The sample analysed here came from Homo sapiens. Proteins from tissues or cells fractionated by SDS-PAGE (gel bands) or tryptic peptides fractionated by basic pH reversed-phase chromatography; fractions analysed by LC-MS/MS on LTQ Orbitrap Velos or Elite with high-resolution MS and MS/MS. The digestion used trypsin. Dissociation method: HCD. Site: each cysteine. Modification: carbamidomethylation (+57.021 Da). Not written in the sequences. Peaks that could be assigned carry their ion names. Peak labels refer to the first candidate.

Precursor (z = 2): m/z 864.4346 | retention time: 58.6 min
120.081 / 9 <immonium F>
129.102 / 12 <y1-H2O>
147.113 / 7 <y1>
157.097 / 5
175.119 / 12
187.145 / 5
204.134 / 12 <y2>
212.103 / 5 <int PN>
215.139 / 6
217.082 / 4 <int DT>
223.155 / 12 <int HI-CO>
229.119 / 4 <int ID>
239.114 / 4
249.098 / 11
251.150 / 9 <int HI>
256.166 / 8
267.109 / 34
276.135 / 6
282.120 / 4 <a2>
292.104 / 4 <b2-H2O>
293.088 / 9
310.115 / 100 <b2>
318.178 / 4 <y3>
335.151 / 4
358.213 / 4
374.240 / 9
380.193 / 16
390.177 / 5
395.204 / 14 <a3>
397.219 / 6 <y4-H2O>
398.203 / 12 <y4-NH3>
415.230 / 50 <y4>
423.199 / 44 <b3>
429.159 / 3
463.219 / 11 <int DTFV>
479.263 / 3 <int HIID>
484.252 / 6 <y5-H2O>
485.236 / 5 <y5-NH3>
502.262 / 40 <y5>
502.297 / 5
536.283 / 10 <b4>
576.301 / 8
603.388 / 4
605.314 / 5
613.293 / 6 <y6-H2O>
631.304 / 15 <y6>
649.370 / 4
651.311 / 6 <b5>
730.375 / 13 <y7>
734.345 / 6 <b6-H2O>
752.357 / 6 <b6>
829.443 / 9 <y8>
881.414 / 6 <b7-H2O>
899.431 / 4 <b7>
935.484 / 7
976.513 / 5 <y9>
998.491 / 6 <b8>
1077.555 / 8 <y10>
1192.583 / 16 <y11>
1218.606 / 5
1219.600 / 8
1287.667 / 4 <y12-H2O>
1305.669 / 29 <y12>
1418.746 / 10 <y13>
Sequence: (+43.01)-EHIIDTFVVESPNGK (99%)
PTMs: carbamylation on the N-terminus; Formula: C76H118N20O26; Theoretical neutral mass: 1726.8526 Da; Backbone bonds with an ion: 13 of 14; Organism: Homo sapiens